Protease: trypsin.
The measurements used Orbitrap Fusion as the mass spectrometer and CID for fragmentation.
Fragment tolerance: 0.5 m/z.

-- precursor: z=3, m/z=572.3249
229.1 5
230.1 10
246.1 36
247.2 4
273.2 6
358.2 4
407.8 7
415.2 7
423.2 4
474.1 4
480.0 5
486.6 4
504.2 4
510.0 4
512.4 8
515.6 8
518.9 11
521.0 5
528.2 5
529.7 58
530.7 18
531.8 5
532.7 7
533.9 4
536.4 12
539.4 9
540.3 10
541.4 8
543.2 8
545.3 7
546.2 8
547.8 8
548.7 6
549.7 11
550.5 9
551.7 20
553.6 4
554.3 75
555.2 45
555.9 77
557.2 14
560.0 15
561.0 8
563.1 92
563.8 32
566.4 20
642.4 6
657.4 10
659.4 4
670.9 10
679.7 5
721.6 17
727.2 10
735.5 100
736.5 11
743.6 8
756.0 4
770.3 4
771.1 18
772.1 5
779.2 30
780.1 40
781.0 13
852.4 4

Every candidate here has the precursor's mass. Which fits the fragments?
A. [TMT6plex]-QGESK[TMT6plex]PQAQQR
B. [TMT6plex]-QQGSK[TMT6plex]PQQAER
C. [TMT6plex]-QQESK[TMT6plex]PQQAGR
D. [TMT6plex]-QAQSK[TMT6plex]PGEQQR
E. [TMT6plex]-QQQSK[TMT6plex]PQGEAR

E
Counting the matched b and y ions gives 7 for A, 6 for B, 7 for C, 8 for D and 12 for E.

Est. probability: 99%
Assigned peaks: 229.1: y2-NH3, 246.1: y2, 415.2: y4-NH3, 529.7: b5++, 551.7: y8++, 566.4: precursor-H2O+++, 642.4: b7++, 657.4: y6, 735.5: b9++, 771.1: b10++